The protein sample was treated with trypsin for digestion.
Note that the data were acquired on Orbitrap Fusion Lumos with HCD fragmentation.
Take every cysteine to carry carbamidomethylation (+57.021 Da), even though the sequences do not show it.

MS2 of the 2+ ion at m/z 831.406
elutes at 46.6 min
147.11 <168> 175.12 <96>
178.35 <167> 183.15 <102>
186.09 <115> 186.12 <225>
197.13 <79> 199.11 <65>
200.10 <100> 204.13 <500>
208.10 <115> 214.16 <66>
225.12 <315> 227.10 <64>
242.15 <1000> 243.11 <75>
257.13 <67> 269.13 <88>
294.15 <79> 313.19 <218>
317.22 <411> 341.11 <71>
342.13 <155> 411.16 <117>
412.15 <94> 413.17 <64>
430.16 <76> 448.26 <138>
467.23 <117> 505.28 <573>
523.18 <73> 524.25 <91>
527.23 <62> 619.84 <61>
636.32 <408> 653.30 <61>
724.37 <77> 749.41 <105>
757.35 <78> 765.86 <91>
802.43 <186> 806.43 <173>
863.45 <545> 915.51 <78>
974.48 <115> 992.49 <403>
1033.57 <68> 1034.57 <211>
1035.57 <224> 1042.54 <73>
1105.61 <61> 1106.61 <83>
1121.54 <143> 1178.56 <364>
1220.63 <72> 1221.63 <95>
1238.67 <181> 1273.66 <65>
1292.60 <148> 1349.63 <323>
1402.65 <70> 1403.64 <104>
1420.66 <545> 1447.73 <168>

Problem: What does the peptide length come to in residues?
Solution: The peptide has 17 residues.

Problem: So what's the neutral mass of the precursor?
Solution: Multiplying (m/z − 1.00728) by 2 gives a neutral mass of 1660.797 Da.

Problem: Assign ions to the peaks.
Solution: 147.11 y(1); 186.12 y(2)-H2O; 200.10 int QA; 204.13 y(2); 214.16 a(2); 225.12 b(2)-NH3; 242.15 b(2); 243.11 int AGN; 257.13 int QAG; 313.19 b(3); 317.22 y(3); 430.16 int NGEE; 448.26 y(4); 467.23 b(5)-NH3; 505.28 y(5); 524.25 b(6)-NH3; 636.32 y(6); 749.41 y(7); 765.86 y(16)-H2O++; 806.43 y(8); 863.45 y(9); 974.48 y(10)-H2O; 992.49 y(10); 1121.54 y(11); 1178.56 y(12); 1292.60 y(13); 1349.63 y(14); 1402.65 y(15)-H2O; 1403.64 y(15)-NH3; 1420.66 y(15)

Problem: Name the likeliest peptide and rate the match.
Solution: LQAGNGEEGGLMGMLGK
Chance of being right: 0.99

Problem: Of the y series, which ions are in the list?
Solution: y1, y2, y3, y4, y5, y6, y7, y8, y9, y10, y11, y12, y13, y14 and y15.

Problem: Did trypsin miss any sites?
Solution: Zero.

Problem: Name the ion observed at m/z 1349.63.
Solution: The identity of the m/z 1349.63 peak is y(14): the last 14 residues (GNGEEGGLMGMLGK), charge 1+.